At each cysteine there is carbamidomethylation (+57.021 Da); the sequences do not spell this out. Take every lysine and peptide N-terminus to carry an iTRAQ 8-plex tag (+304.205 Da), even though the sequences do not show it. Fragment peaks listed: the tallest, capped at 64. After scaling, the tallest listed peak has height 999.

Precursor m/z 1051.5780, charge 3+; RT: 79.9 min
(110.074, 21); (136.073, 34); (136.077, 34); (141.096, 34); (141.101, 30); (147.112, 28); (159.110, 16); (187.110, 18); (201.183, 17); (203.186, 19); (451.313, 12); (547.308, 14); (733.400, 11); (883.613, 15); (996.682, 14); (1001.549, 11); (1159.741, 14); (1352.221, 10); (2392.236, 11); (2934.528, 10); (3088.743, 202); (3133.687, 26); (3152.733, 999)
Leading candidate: ADLEM(ox)QIESLTEELAYLKK
Assignment confidence: 60%
Close rivals: none
Marked peaks:
451.313  y1
883.613  y2
733.400  b4
3152.733  prec
136.077  Imm-Y

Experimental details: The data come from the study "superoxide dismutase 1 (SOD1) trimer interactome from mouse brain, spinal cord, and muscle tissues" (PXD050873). organism=Mus musculus. Sample conditions: genotype: wild type; material: skeletal muscle; extract: bead-bound proteins from SOD1 pull-down. Digestion enzyme: trypsin. Spectra were acquired on 5800 TOF/TOF.